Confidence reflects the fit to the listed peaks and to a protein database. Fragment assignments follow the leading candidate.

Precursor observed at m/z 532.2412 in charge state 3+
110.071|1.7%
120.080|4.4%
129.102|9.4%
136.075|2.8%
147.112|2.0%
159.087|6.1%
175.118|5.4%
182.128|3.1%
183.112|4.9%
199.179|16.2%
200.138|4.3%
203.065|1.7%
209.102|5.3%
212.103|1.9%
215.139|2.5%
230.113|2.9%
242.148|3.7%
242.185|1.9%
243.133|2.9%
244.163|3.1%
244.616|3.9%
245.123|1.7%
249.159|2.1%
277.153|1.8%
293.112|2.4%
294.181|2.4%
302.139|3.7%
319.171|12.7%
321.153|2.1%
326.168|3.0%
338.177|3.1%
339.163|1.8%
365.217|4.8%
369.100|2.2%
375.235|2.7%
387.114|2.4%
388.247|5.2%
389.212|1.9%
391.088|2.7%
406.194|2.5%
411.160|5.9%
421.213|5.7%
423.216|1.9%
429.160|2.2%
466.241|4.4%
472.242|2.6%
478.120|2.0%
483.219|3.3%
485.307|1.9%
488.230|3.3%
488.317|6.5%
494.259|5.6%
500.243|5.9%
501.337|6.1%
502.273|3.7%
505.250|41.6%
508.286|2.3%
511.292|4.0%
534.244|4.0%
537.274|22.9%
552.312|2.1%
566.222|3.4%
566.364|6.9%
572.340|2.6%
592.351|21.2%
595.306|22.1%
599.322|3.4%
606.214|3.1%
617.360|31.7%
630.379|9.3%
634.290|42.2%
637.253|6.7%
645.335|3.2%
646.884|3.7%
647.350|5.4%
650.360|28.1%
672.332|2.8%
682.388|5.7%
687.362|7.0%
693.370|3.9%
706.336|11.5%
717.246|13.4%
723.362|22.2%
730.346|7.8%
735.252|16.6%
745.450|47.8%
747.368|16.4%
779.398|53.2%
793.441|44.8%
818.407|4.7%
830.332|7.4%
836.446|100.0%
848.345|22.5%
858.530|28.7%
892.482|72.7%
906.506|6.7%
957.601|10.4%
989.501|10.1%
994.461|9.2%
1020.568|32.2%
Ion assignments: 175.118 = y1; 319.171 = y3; 505.250 = y4; 634.290 = y5; 747.368 = y6; 989.501 = y8; 391.088 = b3; 478.120 = b4; 606.214 = b5; 735.252 = b6; 848.345 = b7; 245.123 = y2-NH3; 302.139 = y3-NH3; 488.230 = y4-NH3; 244.616 = y4-NH3^2; 730.346 = y6-NH3; 717.246 = b6-H2O; 830.332 = b7-H2O; 203.065 = a2
Match: DDC(+57.02)SKELLEWGSR
ID confidence: 99%
Formula: C66H103N19O25S
Mass error: -4.7 ppm
Share of listed intensity explained: 21%
Cleavages seen: 9 of 12
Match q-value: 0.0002
Measured neutral mass: 1593.702 Da
Order not fixed by the main ion series: D1-C3, G11-S12

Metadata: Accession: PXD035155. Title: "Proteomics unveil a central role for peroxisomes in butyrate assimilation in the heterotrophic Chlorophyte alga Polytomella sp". Organism(s): Polytomella sp. SAG 198.80. Sample details: strain: SAG 198.80; material: cells; medium: HAP medium with acetate (1 gC/L); time: exponential growth phase. Protein digestion was performed with trypsin. The mass spectrometer used for acquisition was Q Exactive HF.